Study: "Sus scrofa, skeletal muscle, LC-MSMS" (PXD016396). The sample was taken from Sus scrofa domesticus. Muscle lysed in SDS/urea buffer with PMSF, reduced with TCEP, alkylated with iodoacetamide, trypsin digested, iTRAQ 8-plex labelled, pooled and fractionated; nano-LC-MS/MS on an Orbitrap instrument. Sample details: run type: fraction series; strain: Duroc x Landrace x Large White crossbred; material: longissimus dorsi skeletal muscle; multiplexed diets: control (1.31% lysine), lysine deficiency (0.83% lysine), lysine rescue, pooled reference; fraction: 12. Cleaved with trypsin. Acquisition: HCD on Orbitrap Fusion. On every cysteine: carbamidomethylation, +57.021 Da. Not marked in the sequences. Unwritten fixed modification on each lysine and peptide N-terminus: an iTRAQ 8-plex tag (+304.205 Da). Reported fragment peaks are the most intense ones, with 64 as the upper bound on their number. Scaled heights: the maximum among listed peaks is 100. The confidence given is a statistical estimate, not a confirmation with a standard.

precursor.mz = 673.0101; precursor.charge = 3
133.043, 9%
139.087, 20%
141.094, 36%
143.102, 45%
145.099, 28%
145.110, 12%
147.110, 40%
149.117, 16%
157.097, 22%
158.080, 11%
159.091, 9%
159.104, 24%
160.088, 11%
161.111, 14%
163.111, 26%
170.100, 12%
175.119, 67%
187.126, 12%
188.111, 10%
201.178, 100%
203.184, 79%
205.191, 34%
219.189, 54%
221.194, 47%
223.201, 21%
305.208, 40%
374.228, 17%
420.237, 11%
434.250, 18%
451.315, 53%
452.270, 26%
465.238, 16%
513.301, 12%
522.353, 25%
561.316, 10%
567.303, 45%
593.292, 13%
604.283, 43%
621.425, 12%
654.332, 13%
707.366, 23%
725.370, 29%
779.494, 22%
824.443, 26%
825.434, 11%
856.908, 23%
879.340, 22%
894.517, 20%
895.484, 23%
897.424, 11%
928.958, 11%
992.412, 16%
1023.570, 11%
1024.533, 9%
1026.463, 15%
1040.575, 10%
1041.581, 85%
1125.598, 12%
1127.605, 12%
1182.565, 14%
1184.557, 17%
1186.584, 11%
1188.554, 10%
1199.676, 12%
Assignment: CQKICDQWDR
Estimated confidence: 90%
Molecular formula: C71[13C]14H137N25[15N]2O25S2
Calculated mass: 2016.0131 Da
Explained intensity: 17%
Cleavages seen: 6 of 9
Source protein: Actinin alpha 2 (ACTN2, A0A8D1QD64)
Protein positions: 483-492
Species: Sus scrofa
Measured neutral mass: 2016.008 Da
Order not fixed by the main ion series: C5-D6, Q7-D9
What each peak is: 133.043 is C(cam) immonium, 159.091 is W immonium, 175.119 is y1, 305.208 is intact tag, 465.238 is b1, 513.301 is b3++, 593.292 is b2, 604.283 is y4, 707.366 is b6++, 879.340 is y6, 992.412 is y7